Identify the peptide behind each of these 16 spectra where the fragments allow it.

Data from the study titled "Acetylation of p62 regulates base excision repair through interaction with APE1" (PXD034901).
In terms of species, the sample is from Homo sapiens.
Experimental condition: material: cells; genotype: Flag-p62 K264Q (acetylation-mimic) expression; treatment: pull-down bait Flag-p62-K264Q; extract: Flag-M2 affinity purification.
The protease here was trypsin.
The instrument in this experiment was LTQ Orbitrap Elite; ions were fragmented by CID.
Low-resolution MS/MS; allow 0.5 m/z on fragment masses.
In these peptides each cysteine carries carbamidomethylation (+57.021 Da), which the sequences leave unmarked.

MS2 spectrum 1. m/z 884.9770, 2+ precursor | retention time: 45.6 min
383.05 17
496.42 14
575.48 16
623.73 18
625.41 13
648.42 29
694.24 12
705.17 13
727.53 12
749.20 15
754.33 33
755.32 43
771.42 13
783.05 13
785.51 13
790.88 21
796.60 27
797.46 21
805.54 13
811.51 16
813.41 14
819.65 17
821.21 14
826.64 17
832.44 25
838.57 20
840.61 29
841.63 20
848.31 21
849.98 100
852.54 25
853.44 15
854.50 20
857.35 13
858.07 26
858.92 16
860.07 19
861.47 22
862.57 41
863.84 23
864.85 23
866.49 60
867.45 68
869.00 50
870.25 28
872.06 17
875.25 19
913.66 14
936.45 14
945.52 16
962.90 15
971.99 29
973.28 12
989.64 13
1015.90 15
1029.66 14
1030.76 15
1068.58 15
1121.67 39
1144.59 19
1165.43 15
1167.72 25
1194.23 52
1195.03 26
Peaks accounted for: no assignments
Sequence: unassigned

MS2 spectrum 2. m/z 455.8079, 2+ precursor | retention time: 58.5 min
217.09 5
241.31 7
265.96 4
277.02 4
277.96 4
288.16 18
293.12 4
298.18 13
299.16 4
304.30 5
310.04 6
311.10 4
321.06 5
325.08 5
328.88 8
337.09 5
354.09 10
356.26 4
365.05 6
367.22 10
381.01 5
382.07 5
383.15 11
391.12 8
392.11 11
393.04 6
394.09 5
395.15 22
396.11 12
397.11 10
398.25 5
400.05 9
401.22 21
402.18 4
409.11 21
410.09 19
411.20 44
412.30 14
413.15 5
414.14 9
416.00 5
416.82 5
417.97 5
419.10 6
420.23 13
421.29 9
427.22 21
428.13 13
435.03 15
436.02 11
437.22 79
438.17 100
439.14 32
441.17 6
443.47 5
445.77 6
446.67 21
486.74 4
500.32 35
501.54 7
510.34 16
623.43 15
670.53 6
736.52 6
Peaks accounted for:
b(4): 411.20
y(4): 500.32
y(3): 401.22
p-H2O++: 446.67
y(2): 288.16
b(5): 510.34
b(6): 623.43
b(4) M+1: 412.30
b(3): 298.18
b(7): 736.52
y(3) M+1: 402.18
Sequence: [+27.9949]-VLGLVLLR
Confidence in the match: 90%
Molecular formula: C43H79N11O10
Calculated monoisotopic mass: 909.6011 Da
Intensity explained: 25%
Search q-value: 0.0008

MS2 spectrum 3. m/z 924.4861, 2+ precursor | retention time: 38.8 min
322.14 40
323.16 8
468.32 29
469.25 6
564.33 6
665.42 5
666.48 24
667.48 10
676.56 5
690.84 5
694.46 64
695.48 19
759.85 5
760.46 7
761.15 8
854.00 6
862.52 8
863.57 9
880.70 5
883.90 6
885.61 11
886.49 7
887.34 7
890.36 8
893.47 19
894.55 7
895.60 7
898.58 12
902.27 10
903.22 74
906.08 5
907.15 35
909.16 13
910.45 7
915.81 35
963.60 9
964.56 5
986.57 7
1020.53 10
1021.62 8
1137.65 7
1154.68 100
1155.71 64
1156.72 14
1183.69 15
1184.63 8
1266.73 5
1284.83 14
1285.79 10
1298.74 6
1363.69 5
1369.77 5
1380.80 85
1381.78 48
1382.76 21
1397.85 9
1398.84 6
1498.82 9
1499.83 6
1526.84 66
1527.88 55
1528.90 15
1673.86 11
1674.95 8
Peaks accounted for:
y(10): 1154.68
y(12): 1380.80
b(14): 1526.84
y(10) M+1: 1155.71
b(6): 694.46
b(14) M+1: 1527.88
y(12) M+1: 1381.78
y(2): 322.14
p-H2O++: 915.81
b(4): 468.32
a(6): 666.48
b(6) M+1: 695.48
b(11): 1183.69
b(12): 1284.83
b(15): 1673.86
y(7): 885.61
b(10): 1020.53
b(12) M+1: 1285.79
a(14): 1498.82
b(13): 1397.85
b(9): 963.60
b(11) M+1: 1184.63
b(15) M+1: 1674.95
b(10) M+1: 1021.62
b(8): 862.52
y(8): 986.57
y(7) M+1: 886.49
y(10)-NH3: 1137.65
b(4) M+1: 469.25
b(13) M+1: 1398.84
y(15)++: 854.00
y(4): 564.33
b(6)-H2O: 676.56
b(9) M+1: 964.56
y(5): 665.42
y(12)-NH3: 1363.69
a(13): 1369.77
Sequence: [+27.9949]-LVARPEPATGYTLEFR
Confidence in the match: 85%
Other contenders: other (15%)
Molecular formula: C84H130N22O25
Calculated monoisotopic mass: 1846.9577 Da
Intensity explained: 71%
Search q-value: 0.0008
Source protein: Fascin (FSCN1, Q16658)

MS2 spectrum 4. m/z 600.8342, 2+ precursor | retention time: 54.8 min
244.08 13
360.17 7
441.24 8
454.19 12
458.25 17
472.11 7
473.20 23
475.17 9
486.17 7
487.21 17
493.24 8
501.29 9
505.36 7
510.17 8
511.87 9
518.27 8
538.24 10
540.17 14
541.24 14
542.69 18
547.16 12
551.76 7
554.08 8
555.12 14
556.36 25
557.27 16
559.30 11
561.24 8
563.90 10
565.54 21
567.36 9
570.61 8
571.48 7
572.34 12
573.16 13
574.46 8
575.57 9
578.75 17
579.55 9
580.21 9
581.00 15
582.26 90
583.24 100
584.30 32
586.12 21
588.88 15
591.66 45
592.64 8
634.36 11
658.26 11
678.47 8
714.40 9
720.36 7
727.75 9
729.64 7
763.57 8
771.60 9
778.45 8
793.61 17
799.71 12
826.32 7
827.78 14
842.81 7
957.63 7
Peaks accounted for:
p-H2O++: 591.66
y(5): 487.21
y(2): 244.08
b(5): 454.19
y(6): 634.36
b(7): 714.40
b(6): 567.36
b(10): 957.63
Sequence: [+27.9949]-GLALALFGGEPK
Confidence in the match: 35%
Other contenders: other (65%)

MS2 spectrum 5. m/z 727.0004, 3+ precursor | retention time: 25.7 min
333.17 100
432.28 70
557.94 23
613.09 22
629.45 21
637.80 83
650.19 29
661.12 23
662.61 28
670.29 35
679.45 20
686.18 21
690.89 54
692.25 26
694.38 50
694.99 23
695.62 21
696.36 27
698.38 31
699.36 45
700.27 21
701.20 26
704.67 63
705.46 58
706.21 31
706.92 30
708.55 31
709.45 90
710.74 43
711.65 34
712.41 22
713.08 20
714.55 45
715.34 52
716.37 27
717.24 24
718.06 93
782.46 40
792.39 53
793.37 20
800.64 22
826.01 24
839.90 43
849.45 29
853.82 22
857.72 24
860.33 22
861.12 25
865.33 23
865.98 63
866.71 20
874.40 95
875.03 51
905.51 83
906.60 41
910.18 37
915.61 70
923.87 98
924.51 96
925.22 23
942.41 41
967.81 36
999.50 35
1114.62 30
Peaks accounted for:
y(3): 333.17
b(17)++: 923.87
b(16)++: 874.40
b(8): 905.51
y(12)++: 637.80
y(4): 432.28
b(7): 792.39
y(13)++: 694.38
b(12)++: 699.36
y(9): 942.41
b(8) M+1: 906.60
y(8): 782.46
y(18)++: 967.81
y(10): 999.50
y(11): 1114.62
y(16)++: 849.45
y(11)++: 557.94
b(16)-H2O++: 865.33
b(7) M+1: 793.37
Sequence: NMVHPNVICDGCN[-17.0265]GPVVGTR
Confidence in the match: 65%
Other contenders: other (35%)

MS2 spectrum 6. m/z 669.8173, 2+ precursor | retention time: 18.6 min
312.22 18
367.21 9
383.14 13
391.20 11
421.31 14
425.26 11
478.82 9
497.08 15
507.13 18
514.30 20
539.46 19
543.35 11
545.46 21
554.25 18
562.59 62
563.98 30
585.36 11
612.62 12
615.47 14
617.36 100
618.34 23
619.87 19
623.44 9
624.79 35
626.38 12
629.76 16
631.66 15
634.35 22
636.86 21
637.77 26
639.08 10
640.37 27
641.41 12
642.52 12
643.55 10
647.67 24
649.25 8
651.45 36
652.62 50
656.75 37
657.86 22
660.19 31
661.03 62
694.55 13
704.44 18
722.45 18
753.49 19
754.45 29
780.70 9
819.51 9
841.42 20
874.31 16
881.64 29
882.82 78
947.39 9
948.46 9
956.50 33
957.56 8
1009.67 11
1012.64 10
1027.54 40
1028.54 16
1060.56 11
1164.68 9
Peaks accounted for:
y(5): 617.36
p-H2O++: 661.03
y(9): 1027.54
y(8): 956.50
y(10)++: 563.98
y(6): 754.45
y(5) M+1: 618.34
y(9)++: 514.30
y(7): 841.42
b(7)-H2O: 704.44
b(7): 722.45
b(3): 312.22
y(9) M+1: 1028.54
y(7)++: 421.31
b(6): 585.36
y(3): 391.20
b(9): 948.46
b(8): 819.51
y(8)++: 478.82
b(11): 1164.68
y(8) M+1: 957.56
Sequence: [+27.9949]-ALVADSHPESER
Confidence in the match: 75%
Other contenders: other (25%)

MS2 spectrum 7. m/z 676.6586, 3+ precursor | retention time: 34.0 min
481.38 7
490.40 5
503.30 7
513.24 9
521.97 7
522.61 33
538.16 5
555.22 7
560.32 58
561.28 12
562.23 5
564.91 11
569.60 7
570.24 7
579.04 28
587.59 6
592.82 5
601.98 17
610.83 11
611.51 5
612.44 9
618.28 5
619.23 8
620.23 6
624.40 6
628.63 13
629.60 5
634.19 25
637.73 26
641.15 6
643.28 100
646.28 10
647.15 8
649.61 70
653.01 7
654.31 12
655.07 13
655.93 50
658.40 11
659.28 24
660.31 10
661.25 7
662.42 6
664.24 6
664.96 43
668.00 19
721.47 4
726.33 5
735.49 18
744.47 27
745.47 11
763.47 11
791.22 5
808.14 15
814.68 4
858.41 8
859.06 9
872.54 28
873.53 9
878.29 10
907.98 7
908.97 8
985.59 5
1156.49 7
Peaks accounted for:
y(5): 560.32
b(8)++: 522.61
b(9)++: 579.04
y(8): 872.54
y(7): 744.47
y(14)++: 808.14
y(5) M+1: 561.28
b(13)++: 763.47
y(7) M+1: 745.47
b(15)++: 878.29
b(8)-H2O++: 513.24
y(8) M+1: 873.53
y(15)++: 858.41
y(4): 503.30
b(9): 1156.49
y(9): 985.59
b(6): 791.22
Sequence: [+27.9949]-M[+15.9949]HTTFEHDIQALGTQVR
Confidence in the match: 85%
Other contenders: other (15%)
Molecular formula: C86H134N26O29S
Calculated monoisotopic mass: 2026.9531 Da
Intensity explained: 30%
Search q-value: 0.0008
Source protein: Spectrin beta chain, non-erythrocytic 1 (SPTBN1, Q01082)

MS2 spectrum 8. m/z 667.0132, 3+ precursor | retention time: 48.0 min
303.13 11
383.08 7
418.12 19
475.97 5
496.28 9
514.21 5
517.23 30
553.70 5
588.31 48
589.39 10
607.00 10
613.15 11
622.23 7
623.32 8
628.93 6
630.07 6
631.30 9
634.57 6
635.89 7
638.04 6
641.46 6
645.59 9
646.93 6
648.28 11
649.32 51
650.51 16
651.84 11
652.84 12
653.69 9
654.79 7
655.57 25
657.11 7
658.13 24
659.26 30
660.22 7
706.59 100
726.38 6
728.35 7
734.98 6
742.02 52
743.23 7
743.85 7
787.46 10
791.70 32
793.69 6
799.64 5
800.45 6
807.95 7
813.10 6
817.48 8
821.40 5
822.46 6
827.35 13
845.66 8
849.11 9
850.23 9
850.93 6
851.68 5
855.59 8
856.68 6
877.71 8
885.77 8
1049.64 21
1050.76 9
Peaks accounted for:
b(13)++: 706.59
b(14)++: 742.02
y(6): 588.31
b(15)++: 791.70
y(7): 659.26
y(5): 517.23
b(10): 1049.64
y(4): 418.12
y(3): 303.13
b(11)++: 607.00
y(8): 787.46
y(6) M+1: 589.39
b(16)++: 849.11
b(10) M+1: 1050.76
b(5)-H2O: 496.28
y(7) M+1: 660.22
b(5): 514.21
Sequence: [+27.9949]-LASTLVHLGEYQAAVDGAR
Confidence in the match: 80%
Other contenders: other (20%)

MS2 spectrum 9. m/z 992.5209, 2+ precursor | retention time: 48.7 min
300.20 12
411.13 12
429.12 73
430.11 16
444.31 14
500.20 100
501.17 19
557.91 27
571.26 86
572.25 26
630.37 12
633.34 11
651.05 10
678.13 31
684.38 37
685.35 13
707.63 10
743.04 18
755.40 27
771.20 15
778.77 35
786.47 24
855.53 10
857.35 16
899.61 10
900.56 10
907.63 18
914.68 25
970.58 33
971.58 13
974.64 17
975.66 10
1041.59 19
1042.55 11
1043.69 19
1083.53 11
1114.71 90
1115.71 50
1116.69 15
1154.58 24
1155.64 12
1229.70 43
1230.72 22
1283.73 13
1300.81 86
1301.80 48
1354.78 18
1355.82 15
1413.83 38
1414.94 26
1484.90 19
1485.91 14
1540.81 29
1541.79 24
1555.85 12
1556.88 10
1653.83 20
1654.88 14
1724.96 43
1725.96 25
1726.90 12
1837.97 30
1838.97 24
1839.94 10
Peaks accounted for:
b(5): 500.20
y(10): 1114.71
b(6): 571.26
y(12): 1300.81
b(4): 429.12
y(10) M+1: 1115.71
y(12) M+1: 1301.80
y(11): 1229.70
b(17): 1724.96
y(13): 1413.83
b(7): 684.38
y(15)++: 778.77
b(13)++: 678.13
b(18): 1837.97
b(15): 1540.81
y(10)++: 557.91
b(8): 755.40
b(6) M+1: 572.25
y(13) M+1: 1414.94
y(8): 914.68
b(17) M+1: 1725.96
b(15) M+1: 1541.79
b(18) M+1: 1838.97
y(7): 786.47
y(11) M+1: 1230.72
b(16): 1653.83
b(5) M+1: 501.17
y(14): 1484.90
y(9): 1043.69
b(13): 1354.78
y(14)++: 743.04
b(4) M+1: 430.11
b(13) M+1: 1355.82
y(4): 444.31
b(16) M+1: 1654.88
y(14) M+1: 1485.91
b(7) M+1: 685.35
y(12)-NH3: 1283.73
y(15): 1555.85
b(3): 300.20
y(6): 630.37
y(12)++: 651.05
y(13)++: 707.63
y(15) M+1: 1556.88
y(17)++: 899.61
Sequence: [+27.9949]-ASLEAAIADAEQRGELAIK
Confidence in the match: 90%
Molecular formula: C84H142N24O31
Calculated monoisotopic mass: 1983.0273 Da
Intensity explained: 83%
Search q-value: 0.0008
Source protein: Keratin, type II cytoskeletal 8 (KRT8, P05787)

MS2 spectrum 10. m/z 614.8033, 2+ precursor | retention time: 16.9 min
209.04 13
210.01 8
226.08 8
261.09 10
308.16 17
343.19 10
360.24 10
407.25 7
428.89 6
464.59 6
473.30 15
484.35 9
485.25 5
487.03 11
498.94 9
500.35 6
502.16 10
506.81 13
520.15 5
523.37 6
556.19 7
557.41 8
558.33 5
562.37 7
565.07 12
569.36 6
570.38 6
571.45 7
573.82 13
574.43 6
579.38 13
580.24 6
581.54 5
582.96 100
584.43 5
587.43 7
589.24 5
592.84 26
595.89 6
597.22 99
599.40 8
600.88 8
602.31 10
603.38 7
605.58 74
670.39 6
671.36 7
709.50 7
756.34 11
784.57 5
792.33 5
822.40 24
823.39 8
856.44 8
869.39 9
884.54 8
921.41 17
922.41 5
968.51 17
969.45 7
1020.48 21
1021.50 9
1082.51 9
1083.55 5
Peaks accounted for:
p-H2O++: 605.58
b(8): 968.51
y(4): 473.30
b(6): 756.34
b(5)-NH3: 602.31
y(2): 261.09
y(3): 360.24
b(4)-H2O: 502.16
y(3)-NH3: 343.19
b(7): 869.39
b(9): 1082.51
y(7): 856.44
y(9)++: 557.41
b(2)-H2O: 226.08
y(6): 709.50
b(8) M+1: 969.45
y(7)++: 428.89
b(9) M+1: 1083.55
b(4): 520.15
Sequence: [+27.9949]-SQEM[+15.9949]VHLVNK
Confidence in the match: 80%
Other contenders: S[+27.9949]QEM[+15.9949]VHLVNK (5%); other (15%)
Source protein: CD44 antigen (CD44, P16070)

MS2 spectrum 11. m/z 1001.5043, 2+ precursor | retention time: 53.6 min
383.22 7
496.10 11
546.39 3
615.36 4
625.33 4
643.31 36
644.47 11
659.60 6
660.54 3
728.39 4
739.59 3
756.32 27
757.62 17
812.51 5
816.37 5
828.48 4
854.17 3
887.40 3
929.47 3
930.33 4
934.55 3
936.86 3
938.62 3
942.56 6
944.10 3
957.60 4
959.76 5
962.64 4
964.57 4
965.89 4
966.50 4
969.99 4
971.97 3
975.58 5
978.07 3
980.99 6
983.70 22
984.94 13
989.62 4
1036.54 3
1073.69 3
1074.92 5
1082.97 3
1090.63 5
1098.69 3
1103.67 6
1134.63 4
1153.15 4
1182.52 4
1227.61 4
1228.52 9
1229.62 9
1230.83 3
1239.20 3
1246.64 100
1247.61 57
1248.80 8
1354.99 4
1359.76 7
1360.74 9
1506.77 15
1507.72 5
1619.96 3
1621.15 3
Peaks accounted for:
y(11): 1246.64
y(11) M+1: 1247.61
b(6): 643.31
b(7): 756.32
y(13): 1506.77
b(5): 496.10
b(6) M+1: 644.47
y(11)-H2O: 1228.52
b(4): 383.22
y(12): 1359.76
y(7): 816.37
y(13) M+1: 1507.72
b(6)-H2O: 625.33
a(6): 615.36
a(7): 728.39
b(10): 1073.69
y(8): 929.47
y(14): 1619.96
y(14) M+1: 1621.15
y(17)++: 944.10
Sequence: [+27.9949]-SPGIIFIPGYLSYM[+15.9949]NGTK
Confidence in the match: 40%
Other contenders: other (60%)

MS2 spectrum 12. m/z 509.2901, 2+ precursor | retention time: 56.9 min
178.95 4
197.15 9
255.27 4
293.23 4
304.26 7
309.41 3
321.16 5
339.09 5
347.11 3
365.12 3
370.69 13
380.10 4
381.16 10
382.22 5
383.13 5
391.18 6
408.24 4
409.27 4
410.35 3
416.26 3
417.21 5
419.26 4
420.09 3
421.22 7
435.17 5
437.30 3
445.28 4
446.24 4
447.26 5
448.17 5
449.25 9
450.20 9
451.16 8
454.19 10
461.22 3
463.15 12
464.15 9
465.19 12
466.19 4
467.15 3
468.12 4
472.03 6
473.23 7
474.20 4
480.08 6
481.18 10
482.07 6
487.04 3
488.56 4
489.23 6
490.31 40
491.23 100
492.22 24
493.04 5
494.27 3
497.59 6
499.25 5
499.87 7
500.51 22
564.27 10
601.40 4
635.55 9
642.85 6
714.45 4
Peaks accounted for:
p-H2O++: 500.51
y(4): 564.27
b(4): 454.19
y(5): 635.55
y(2): 304.26
y(3): 417.21
b(5): 601.40
b(6): 714.45
b(2): 255.27
b(4)-NH3: 437.30
Sequence: [+27.9949]-LLQAFLER
Confidence in the match: 40%
Other contenders: other (60%)

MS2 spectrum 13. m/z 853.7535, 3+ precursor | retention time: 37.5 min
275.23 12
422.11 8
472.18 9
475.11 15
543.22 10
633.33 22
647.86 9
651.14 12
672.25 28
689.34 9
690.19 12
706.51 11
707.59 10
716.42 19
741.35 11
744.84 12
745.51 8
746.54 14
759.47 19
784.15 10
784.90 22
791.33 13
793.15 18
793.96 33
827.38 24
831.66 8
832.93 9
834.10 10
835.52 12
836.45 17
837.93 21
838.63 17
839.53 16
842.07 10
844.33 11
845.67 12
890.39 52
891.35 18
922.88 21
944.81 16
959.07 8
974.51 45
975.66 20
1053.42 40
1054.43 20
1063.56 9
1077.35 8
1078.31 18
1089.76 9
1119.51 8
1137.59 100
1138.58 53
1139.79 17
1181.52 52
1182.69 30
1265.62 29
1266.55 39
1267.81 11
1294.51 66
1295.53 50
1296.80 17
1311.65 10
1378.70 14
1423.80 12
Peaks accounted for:
y(10): 1137.59
b(11): 1294.51
y(10) M+1: 1138.58
b(10): 1181.52
b(8): 890.39
b(11) M+1: 1295.53
y(9): 974.51
b(9): 1053.42
b(10) M+1: 1182.69
y(11): 1265.62
b(6): 672.25
y(11)++: 633.33
b(15)++: 922.88
y(9) M+1: 975.66
b(9) M+1: 1054.43
y(7): 716.42
b(8) M+1: 891.35
y(16)++: 944.81
y(12): 1378.70
y(14)++: 835.52
y(3): 275.23
b(7)-H2O: 741.35
b(5): 543.22
b(4): 472.18
b(11)++: 647.86
y(10)-H2O: 1119.51
Sequence: [+27.9949]-SRAEAESMYQIKYEELQSLAGK
Confidence in the match: 75%
Other contenders: S[+27.9949]RAEAESMYQIKYEELQSLAGK (5%); other (20%)

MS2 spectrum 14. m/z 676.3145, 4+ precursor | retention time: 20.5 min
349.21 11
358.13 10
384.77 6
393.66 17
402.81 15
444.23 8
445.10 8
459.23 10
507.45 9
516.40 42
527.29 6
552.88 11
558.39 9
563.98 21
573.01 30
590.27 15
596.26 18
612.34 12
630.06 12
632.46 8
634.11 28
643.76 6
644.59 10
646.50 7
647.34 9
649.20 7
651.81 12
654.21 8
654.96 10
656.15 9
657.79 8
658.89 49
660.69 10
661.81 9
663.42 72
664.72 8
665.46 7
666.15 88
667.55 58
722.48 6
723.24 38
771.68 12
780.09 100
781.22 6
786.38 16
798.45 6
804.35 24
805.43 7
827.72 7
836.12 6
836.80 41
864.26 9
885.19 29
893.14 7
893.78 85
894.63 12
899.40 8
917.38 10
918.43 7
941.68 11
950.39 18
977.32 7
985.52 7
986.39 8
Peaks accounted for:
y(13)++: 780.09
y(11)++: 666.15
y(15)++: 893.78
b(9)++: 516.40
y(14)++: 836.80
y(12)++: 723.24
b(10)++: 573.01
b(7): 804.35
y(15)+++: 596.26
b(7)-H2O: 786.38
b(7)++: 402.81
b(11)++: 630.06
y(9)++: 552.88
b(8): 917.38
b(8)++: 459.23
b(8)-H2O: 899.40
b(7) M+1: 805.43
y(17)++: 985.52
b(8) M+1: 918.43
b(4)-H2O: 527.29
Sequence: [+27.9949]-HHNQSTAINLNNPESQSM[+15.9949]HLETR
Confidence in the match: 40%
Other contenders: HHNQS[+27.9949]TAINLNNPESQSM[+15.9949]HLETR (15%); HHNQST[+27.9949]AINLNNPESQSM[+15.9949]HLETR (10%); other (35%)

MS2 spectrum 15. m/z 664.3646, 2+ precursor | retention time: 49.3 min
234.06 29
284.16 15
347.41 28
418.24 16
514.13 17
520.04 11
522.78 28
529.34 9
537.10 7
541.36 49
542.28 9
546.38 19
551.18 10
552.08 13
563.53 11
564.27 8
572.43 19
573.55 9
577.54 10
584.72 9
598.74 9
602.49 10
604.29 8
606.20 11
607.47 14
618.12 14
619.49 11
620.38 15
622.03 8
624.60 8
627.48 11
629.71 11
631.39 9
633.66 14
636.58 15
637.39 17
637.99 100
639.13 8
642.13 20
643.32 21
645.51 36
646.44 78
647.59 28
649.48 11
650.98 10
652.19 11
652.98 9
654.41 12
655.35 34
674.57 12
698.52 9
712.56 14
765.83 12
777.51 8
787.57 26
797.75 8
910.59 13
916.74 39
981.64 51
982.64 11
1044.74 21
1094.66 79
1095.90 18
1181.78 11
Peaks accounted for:
b(10): 1094.66
b(9): 981.64
b(5): 541.36
y(8): 916.74
p-H2O++: 655.35
y(2): 234.06
y(3): 347.41
y(7): 787.57
y(9): 1044.74
y(5): 546.38
y(10)++: 572.43
b(6)-NH3: 637.39
y(4): 418.24
b(3): 284.16
b(8): 910.59
y(6): 674.57
b(6): 654.41
b(9) M+1: 982.64
b(11): 1181.78
b(5) M+1: 542.28
y(5)-NH3: 529.34
y(11)++: 622.03
Sequence: [+27.9949]-GVVQELQQAISK
Confidence in the match: 90%
Molecular formula: C57H98N16O20
Calculated monoisotopic mass: 1326.7143 Da
Intensity explained: 43%
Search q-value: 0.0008
Source protein: Elongation factor 1-delta (EEF1D, P29692)

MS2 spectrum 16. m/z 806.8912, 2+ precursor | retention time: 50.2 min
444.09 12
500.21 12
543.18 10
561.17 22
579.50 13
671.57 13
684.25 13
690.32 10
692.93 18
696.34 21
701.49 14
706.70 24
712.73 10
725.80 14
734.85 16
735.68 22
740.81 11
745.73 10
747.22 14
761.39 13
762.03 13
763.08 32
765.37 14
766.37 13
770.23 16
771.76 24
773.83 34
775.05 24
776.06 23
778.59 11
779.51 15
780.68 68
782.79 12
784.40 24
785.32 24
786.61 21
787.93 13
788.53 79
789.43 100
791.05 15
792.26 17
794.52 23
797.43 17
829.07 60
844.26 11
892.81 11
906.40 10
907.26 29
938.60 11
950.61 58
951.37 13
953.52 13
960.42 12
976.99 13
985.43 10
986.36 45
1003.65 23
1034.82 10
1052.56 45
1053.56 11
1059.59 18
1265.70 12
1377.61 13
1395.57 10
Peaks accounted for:
y(9): 1052.56
b(5): 561.17
y(6): 696.34
b(12)-H2O: 1377.61
b(4)-H2O: 444.09
y(11): 1265.70
y(8): 938.60
y(9) M+1: 1053.56
b(5)-H2O: 543.18
b(12): 1395.57
Sequence: [+27.9949]-TSMNVNEIFM[+15.9949]AIAK
Confidence in the match: 25%
Other contenders: other (75%)